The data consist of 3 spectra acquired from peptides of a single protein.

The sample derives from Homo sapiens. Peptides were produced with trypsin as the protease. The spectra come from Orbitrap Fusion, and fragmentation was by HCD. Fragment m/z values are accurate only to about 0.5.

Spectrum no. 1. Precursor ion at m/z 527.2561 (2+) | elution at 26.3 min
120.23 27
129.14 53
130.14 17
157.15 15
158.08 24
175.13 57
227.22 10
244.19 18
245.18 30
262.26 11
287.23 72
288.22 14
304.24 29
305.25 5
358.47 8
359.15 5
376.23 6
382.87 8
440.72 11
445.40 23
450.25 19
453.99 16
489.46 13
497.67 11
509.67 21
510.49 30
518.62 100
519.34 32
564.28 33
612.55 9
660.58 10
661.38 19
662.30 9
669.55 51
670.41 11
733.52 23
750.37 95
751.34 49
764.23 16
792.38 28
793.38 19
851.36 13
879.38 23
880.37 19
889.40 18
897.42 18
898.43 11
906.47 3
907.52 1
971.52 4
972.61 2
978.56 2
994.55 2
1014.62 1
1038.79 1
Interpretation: FRWNGMSR - 99%
Ions assigned: 175.13 is y1 | 262.26 is y2 | 450.25 is y4 | 564.28 is y5 | 750.37 is y6 | 906.47 is y7 | 453.99 is y7++ | 304.24 is b2 | 661.38 is b5 | 792.38 is b6 | 879.38 is b7 | 157.15 is y1-H2O | 158.08 is y1-NH3 | 244.19 is y2-H2O | 245.18 is y2-NH3 | 376.23 is y3-NH3 | 889.40 is y7-NH3 | 287.23 is b2-NH3 | 518.62 is p-H2O++ | 662.30 is b5 13C | 751.34 is y6 13C | 907.52 is y7 13C

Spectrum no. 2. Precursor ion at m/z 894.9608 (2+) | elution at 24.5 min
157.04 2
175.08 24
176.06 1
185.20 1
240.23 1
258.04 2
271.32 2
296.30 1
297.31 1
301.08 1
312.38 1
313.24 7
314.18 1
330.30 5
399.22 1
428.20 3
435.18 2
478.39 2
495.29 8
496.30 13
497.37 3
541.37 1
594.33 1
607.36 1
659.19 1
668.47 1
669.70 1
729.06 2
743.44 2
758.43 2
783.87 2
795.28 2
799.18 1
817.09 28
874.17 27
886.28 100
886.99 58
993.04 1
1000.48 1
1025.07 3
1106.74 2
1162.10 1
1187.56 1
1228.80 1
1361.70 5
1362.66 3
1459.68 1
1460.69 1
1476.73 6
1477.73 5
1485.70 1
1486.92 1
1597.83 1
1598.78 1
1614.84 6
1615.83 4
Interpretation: RRDIQQTLTQNMER - 99%
Ions assigned: 175.08 is y1 | 435.18 is y3 | 496.30 is y8++ | 1361.70 is y11 | 1476.73 is y12 | 817.09 is y13++ | 313.24 is b2 | 428.20 is b3 | 886.28 is p-H2O++ | 1362.66 is y11 13C | 1477.73 is y12 13C

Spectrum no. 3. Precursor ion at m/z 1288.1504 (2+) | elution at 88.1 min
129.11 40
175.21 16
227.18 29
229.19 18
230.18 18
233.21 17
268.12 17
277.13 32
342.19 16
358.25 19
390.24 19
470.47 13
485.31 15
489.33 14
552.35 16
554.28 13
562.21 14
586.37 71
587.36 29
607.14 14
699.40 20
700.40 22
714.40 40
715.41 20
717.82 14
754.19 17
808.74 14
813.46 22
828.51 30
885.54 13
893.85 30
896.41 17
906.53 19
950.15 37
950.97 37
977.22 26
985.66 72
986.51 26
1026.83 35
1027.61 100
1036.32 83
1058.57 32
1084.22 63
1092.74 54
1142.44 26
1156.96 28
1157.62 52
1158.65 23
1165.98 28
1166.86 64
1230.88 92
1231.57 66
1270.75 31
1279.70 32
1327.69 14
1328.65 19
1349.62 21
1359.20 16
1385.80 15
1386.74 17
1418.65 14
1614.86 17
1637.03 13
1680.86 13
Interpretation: KTKPMLETEVLDNDGGGLATIFEP - 99%
Ions assigned: 1418.65 is y14 | 230.18 is b2 | 358.25 is b3 | 586.37 is b5 | 699.40 is b6 | 828.51 is b7 | 1058.57 is b9 | 1157.62 is b10 | 1270.75 is b11 | 1385.80 is b12 | 1614.86 is b14 | 950.15 is b18++ | 985.66 is b19++ | 1036.32 is b20++ | 1092.74 is b21++ | 1230.88 is b23++ | 227.18 is y2-H2O | 587.36 is b5 13C | 1158.65 is b10 13C

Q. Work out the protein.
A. Exportin-5 (XPO5, Q9HAV4).

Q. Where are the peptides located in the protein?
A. FRWNGMSR (77-84), RRDIQQTLTQNMER (175-188), KTKPMLETEVLDNDGGGLATIFEP (1181-1204).

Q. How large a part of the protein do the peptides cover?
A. 4% of the protein: 46 of 1204 residues.